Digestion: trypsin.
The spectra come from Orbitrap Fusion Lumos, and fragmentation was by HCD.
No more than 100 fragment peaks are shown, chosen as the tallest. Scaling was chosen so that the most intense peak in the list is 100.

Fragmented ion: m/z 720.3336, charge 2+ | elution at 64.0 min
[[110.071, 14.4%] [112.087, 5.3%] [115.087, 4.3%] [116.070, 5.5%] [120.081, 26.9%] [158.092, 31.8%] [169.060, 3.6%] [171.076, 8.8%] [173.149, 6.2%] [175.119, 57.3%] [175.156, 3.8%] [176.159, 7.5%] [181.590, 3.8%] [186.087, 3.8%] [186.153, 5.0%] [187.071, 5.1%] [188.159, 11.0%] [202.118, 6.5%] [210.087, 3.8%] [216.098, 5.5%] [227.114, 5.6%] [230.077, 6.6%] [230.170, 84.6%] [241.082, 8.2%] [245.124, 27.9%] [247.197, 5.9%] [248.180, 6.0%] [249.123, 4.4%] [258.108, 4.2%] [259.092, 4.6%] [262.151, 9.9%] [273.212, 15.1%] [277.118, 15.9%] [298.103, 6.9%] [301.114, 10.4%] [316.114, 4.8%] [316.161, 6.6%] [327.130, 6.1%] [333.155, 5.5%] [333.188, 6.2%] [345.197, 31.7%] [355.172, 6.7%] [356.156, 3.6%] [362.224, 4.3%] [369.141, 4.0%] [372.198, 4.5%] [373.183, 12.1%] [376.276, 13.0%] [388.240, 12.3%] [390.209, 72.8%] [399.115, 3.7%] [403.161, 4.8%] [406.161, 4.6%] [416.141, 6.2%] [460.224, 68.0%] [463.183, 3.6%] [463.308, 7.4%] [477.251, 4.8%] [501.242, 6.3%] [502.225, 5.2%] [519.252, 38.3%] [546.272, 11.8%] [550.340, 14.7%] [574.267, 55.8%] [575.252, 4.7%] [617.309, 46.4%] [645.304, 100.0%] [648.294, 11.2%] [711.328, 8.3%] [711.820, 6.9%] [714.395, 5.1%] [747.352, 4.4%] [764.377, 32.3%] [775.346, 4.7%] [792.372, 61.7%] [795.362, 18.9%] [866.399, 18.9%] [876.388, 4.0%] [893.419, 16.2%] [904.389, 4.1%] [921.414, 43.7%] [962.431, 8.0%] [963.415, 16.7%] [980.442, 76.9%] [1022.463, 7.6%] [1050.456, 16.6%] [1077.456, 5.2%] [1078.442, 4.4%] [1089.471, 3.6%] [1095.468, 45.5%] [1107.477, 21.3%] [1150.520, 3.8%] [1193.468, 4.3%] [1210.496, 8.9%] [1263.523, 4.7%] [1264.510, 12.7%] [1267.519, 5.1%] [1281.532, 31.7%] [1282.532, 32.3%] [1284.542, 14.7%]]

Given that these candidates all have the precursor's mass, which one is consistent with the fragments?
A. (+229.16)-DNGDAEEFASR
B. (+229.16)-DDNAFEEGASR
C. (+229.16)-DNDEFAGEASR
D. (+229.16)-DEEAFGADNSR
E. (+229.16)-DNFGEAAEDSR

B fits best.

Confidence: 0.99
Peaks accounted for: 175.119 [y1+] | 262.151 [y2+] | 333.188 [y3+] | 390.209 [y4+] | 519.252 [y5+] | 648.294 [y6+] | 795.362 [y7+] | 866.399 [y8+] | 980.442 [y9+] | 1095.468 [y10+] | 345.197 [b1+] | 460.224 [b2+] | 574.267 [b3+] | 645.304 [b4+] | 792.372 [b5+] | 921.414 [b6+] | 1050.456 [b7+] | 1107.477 [b8+] | 158.092 [y1-NH3+] | 245.124 [y2-NH3+] | 316.161 [y3-NH3+] | 372.198 [y4-H2O+] | 373.183 [y4-NH3+] | 501.242 [y5-H2O+] | 502.225 [y5-NH3+] | 962.431 [y9-H2O+] | 963.415 [y9-NH3+] | 1077.456 [y10-H2O+] | 1078.442 [y10-NH3+] | 775.346 [b5-NH3+] | 904.389 [b6-NH3+] | 1089.471 [b8-H2O+] | 546.272 [a3+] | 617.309 [a4+] | 764.377 [a5+] | 893.419 [a6+] | 1022.463 [a7+] | 711.328 [precursor-H2O++] | 711.820 [precursor-NH3++] | 169.060 [int(EG-H2O)] | 186.087 [int(NA)] | 187.071 [int(EG)] | 216.098 [int(GAS)] | 230.077 [int(DN)] | 241.082 [int(EE-H2O)] | 249.123 [int(FE-CO)] | 258.108 [int(EGA)] | 259.092 [int(EE)] | 277.118 [int(FE)] | 298.103 [int(EEG-H2O)] | 301.114 [int(DNA)] | 316.114 [int(EEG)] | 333.155 [int(NAF)] | 406.161 [int(FEE)] | 463.183 [int(FEEG)] | 112.087 [imm R-NH3] | 120.081 [imm F] | 230.170 [tag ion]